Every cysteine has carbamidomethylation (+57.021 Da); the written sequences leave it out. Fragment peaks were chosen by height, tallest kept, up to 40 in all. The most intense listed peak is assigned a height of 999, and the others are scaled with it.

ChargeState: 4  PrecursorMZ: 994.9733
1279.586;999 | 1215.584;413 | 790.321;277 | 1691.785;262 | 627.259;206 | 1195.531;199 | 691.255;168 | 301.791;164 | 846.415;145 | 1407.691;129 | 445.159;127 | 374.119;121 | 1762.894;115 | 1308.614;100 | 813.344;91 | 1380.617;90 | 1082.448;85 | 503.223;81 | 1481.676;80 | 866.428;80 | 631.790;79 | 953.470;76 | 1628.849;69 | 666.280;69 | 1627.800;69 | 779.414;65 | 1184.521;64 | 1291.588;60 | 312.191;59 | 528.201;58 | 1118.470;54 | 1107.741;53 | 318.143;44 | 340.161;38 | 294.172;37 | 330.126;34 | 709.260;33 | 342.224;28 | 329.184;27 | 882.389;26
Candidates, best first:
1. DEEAYTVPNQYYFGPDLIVAPITTPNDSSTLM[+15.9949]GSVR, 90%
Molecular formula: C176H266N42O61S | Mass error: -2.1 ppm | Explained intensity: 54% | Cleavages seen: 11 of 35 | Species: Sordaria macrospora | Observed mass: 3975.864 Da
Peak annotations: 312.191 = int. PIT, 330.126 = int. EEA, 340.161 = int. PNQ, 374.119 = b3, 445.159 = b4, 503.223 = int. PNQY, 631.790 = y12-NH3++, 691.255 = b6-H2O, 709.260 = b6, 779.414 = y7, 790.321 = b7-H2O, 846.415 = y16++, 866.428 = y8, 953.470 = y9, 1279.586 = y12, 1380.617 = y13, 1481.676 = y14, 1762.894 = y17

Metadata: Species sampled: Sordaria macrospora. Sample conditions: strain: R19027 (wild type); genotype: wild type; genome: PRJNA391581; material: mycelium; time: 7 days; medium: BMM liquid medium; method: trypsin digestion, pH 8. Proteolysis: trypsin.